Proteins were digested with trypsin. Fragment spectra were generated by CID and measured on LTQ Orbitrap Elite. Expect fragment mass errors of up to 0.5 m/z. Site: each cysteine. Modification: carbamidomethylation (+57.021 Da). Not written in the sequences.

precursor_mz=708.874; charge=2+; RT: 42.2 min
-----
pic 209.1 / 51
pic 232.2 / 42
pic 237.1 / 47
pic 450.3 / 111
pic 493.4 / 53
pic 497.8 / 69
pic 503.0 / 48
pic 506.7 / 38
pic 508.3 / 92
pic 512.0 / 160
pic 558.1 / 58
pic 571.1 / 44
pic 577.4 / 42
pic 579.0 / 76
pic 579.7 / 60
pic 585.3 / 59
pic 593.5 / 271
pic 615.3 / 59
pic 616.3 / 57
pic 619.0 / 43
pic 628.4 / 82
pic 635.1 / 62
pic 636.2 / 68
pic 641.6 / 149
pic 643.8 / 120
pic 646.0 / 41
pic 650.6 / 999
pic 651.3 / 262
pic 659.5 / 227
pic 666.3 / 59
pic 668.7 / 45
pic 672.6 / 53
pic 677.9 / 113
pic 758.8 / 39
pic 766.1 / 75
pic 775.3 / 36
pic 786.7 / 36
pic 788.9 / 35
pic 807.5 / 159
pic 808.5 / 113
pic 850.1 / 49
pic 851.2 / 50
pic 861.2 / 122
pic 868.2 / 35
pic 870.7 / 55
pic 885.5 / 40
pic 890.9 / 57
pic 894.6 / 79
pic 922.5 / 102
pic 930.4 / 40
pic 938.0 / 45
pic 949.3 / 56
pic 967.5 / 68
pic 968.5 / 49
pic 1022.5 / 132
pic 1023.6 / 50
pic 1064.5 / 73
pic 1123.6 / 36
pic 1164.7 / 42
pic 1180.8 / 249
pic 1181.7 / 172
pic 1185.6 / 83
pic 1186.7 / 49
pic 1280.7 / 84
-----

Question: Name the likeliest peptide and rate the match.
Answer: HVGRPFISQYNV - 99%

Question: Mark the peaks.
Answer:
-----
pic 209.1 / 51 [a2]
pic 232.2 / 42 [y2]
pic 237.1 / 47 [b2]
pic 450.3 / 111 [b4]
pic 493.4 / 53 [?]
pic 497.8 / 69 [?]
pic 503.0 / 48 [?]
pic 506.7 / 38 [?]
pic 508.3 / 92 [?]
pic 512.0 / 160 [b9 2+]
pic 558.1 / 58 [?]
pic 571.1 / 44 [?]
pic 577.4 / 42 [?]
pic 579.0 / 76 [?]
pic 579.7 / 60 [?]
pic 585.3 / 59 [?]
pic 593.5 / 271 [b10 2+]
pic 615.3 / 59 [?]
pic 616.3 / 57 [?]
pic 619.0 / 43 [?]
pic 628.4 / 82 [?]
pic 635.1 / 62 [?]
pic 636.2 / 68 [?]
pic 641.6 / 149 [?]
pic 643.8 / 120 [?]
pic 646.0 / 41 [?]
pic 650.6 / 999 [b11 2+]
pic 651.3 / 262 [?]
pic 659.5 / 227 [?]
pic 666.3 / 59 [?]
pic 668.7 / 45 [?]
pic 672.6 / 53 [?]
pic 677.9 / 113 [?]
pic 758.8 / 39 [?]
pic 766.1 / 75 [?]
pic 775.3 / 36 [?]
pic 786.7 / 36 [?]
pic 788.9 / 35 [?]
pic 807.5 / 159 [b7]
pic 808.5 / 113 [?]
pic 850.1 / 49 [?]
pic 851.2 / 50 [?]
pic 861.2 / 122 [?]
pic 868.2 / 35 [?]
pic 870.7 / 55 [?]
pic 885.5 / 40 [?]
pic 890.9 / 57 [?]
pic 894.6 / 79 [b8]
pic 922.5 / 102 [?]
pic 930.4 / 40 [?]
pic 938.0 / 45 [?]
pic 949.3 / 56 [?]
pic 967.5 / 68 [y8]
pic 968.5 / 49 [y8 iso1]
pic 1022.5 / 132 [b9]
pic 1023.6 / 50 [b9 iso1]
pic 1064.5 / 73 [?]
pic 1123.6 / 36 [y9]
pic 1164.7 / 42 [?]
pic 1180.8 / 249 [y10]
pic 1181.7 / 172 [y10 iso1]
pic 1185.6 / 83 [b10]
pic 1186.7 / 49 [b10 iso1]
pic 1280.7 / 84 [?]
-----